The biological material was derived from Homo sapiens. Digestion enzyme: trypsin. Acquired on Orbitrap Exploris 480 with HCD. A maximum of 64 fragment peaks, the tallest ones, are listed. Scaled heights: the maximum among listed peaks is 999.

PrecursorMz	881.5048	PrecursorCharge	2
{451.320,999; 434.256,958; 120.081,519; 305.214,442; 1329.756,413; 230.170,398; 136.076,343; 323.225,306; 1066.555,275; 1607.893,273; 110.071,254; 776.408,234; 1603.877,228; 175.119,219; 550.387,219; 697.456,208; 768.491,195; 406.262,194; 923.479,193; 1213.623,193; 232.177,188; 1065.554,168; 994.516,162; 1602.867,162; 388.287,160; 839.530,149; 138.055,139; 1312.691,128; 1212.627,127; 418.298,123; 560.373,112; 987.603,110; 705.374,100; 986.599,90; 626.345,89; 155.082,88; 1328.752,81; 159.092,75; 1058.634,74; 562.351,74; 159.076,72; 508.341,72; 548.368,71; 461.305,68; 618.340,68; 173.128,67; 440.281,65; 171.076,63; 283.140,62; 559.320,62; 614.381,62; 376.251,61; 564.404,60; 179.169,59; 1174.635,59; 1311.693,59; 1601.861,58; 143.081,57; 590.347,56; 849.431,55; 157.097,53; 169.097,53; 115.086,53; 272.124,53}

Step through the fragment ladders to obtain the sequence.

Precursor m/z 881.5048 at 2+ works out to 1760.995 Da neutral mass.

Series: y; read from: C-terminus; start: water plus a proton (19.018):
y1 451.320: +432.302 = K(+304.21)
y2 550.387: +99.067 = V
y3 697.456: +147.069 = F
y4 768.491: +71.035 = A
y5 839.530: +71.039 = A
y6 986.599: +147.069 = F
y ion 1328.752: +342.153 = an unresolved gap
Last y ion to MH+: 433.25 = possibly E, after taking off the terminal +304.21

Take a proton (1.007) as the start and read the b series from the N-terminus:
b1 434.256: +433.249 = possibly E, after taking off the terminal +304.21
b3 618.340: +184.084 = perhaps P + S (order unknown)
b4 705.374: +87.034 = S
b5 776.408: +71.034 = A
b6 923.479: +147.071 = F
b7 994.516: +71.037 = A
b8 1065.554: +71.038 = A
b9 1212.627: +147.073 = F
b10 1311.693: +99.066 = V
Step from the final b ion to the whole peptide (MH+ - H2O): 432.30 = K(+304.21)

That gives [433.249][184.084]SAFAAFVK(tmtpro); these steps do not settle the rest.

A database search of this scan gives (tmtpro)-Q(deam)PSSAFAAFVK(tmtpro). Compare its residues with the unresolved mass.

Gap 433.249 -> (tmtpro)-Q(deam) (433.250)
Gap 184.084 -> PS (184.085)
Its calculated mass is 1760.996 Da, and the precursor gives 1760.995.

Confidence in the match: 99%
Peaks accounted for:
ion	m/z
y1	451.320
y2	550.387
y3	697.456
y4	768.491
y5	839.530
y6	986.599
y10	1328.752
b1	434.256
b3	618.340
b4	705.374
b5	776.408
b6	923.479
b7	994.516
b8	1065.554
b9	1212.627
b10	1311.693
a1	406.262
a3	590.347
int. AA-CO	115.086
int. AA	143.081
int. SA	159.076
int. PSS	272.124
Imm-F	120.081
tag ion	305.214
y6 M+1	987.603